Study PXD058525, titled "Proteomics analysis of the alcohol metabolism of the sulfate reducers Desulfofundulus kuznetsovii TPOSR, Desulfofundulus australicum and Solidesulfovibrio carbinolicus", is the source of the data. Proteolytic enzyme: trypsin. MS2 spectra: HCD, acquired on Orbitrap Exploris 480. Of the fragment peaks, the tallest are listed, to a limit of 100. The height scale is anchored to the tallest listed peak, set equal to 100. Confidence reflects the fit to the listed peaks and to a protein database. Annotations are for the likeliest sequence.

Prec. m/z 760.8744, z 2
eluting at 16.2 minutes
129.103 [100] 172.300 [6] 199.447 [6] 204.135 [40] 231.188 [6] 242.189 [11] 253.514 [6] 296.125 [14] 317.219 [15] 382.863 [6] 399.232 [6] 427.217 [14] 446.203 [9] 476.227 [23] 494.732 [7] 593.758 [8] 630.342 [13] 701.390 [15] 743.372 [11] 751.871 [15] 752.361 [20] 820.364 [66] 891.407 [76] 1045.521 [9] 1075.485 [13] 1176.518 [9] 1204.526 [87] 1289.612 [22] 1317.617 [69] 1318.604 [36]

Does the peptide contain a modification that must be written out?
No modifications to list.

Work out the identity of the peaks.
204.135 y2+, 317.219 y3+, 630.342 y6+, 701.390 y7+, 1045.521 y11+, 476.227 b4+, 820.364 b8+, 891.407 b9+, 446.203 b9++, 494.732 b10++, 1075.485 b11+, 1204.526 b12+, 1317.617 b13+, 593.758 b12-H2O++, 1289.612 a13+, 751.871 prec-H2O++, 752.361 prec-NH3++, 242.189 internal LK, 427.217 internal PSEL

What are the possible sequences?
1) RFGDASADAPSELKG (very strong)

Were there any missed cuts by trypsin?
2 missed: after R1 and K14.

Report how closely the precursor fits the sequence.
Since the calculated m/z is 760.8706, the error works out to +5.0 ppm.

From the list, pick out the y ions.
y2, y3, y6, y7 and y11.

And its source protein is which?
NADH-quinone oxidoreductase subunit K (nuoK, A0A4V0YQZ8, Solidesulfovibrio carbinolicus), residues 88 to 102.